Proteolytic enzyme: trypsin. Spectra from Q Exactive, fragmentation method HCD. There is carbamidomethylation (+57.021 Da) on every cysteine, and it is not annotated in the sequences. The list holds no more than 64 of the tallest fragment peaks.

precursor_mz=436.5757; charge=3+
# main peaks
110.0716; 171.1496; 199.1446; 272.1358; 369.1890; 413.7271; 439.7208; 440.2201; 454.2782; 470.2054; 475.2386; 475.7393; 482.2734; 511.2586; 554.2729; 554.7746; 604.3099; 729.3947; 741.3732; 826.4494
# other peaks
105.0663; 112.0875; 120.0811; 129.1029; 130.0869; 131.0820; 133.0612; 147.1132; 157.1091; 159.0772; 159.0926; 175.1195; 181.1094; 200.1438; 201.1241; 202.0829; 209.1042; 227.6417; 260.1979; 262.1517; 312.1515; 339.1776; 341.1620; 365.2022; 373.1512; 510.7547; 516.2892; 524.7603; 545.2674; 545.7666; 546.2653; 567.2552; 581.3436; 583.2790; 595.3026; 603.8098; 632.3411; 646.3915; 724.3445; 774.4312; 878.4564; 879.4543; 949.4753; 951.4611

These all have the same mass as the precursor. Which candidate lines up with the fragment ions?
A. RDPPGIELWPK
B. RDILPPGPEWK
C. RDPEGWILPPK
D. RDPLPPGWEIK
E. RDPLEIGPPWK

The answer is D, RDPLPPGWEIK. Compare the matched b and y ions: 4 for A, 2 for B, 3 for C, 11 for D and 7 for E.

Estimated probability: 0.99
Assigned peaks: 112.0875 is imm R-17; 129.1029 is y1-18; 130.0869 is y1-17; 147.1132 is y1; 159.0926 is imm W; 260.1979 is y2; 272.1358 is b2; 341.1620 is int PGW; 365.2022 is y6^2+; 369.1890 is b3; 373.1512 is int GWE; 413.7271 is y7^2+; 454.2782 is a4; 470.2054 is int PGWE; 482.2734 is b4; 524.7603 is b9^2+; 567.2552 is int PPGWE; 632.3411 is y5; 729.3947 is y6; 826.4494 is y7